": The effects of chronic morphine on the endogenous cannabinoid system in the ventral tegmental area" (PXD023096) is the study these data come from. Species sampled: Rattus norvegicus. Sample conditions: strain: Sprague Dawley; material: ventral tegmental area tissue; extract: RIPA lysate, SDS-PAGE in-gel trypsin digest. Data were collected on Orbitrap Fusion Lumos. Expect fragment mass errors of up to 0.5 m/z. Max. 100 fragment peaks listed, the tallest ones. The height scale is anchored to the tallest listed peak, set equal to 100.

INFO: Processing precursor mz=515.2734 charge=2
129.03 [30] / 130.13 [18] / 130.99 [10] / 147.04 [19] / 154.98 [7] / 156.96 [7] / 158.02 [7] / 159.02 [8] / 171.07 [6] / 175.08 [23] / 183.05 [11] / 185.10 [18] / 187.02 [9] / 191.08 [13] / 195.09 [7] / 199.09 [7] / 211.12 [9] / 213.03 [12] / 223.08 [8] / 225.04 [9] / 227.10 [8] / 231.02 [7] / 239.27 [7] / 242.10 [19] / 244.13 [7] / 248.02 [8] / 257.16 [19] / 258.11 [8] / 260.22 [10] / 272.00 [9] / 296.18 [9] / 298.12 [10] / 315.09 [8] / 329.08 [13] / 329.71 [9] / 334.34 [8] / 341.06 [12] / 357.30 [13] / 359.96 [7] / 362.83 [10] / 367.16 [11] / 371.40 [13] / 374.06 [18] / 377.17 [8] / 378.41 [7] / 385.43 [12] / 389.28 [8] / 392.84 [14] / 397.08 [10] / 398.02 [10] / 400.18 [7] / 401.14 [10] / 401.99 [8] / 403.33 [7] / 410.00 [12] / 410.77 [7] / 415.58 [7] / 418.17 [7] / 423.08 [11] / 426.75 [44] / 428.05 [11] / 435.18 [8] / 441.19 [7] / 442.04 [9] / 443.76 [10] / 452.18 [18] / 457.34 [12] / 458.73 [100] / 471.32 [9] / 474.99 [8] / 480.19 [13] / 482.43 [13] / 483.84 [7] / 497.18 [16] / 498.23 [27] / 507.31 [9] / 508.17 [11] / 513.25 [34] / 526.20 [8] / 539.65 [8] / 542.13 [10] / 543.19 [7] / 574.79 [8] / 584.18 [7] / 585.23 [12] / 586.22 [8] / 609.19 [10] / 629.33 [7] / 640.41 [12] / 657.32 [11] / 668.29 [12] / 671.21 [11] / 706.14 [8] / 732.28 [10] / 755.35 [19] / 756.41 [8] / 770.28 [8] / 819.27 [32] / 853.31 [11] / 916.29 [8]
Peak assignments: y1 +K = 147.04, y2 +I = 260.22, y3 +H = 397.08, y4 +T = 498.23, y5 +S = 585.23, y6 +M[+15.9949] = 732.28, y7 +S = 819.27, y8 +P = 916.29, y8 2+ = 458.73, b2 +IP = 211.12, b3 +S = 298.12, b7 = 770.28, y1-H2O = 129.03, y2-H2O = 242.10, a2 = 183.05
Ranking:
  IPSM[+15.9949]STHIK, probability 0.99
Modified residues: oxidation on M4 | Chemical formula: C44H76N12O14S | Calculated mass: 1028.5325 Da | Mass error: -0.2 ppm | Intensity explained: 26% | Bond coverage: 8 of 8 | Protein's organism: Rattus norvegicus | Order not shown by the fragments: none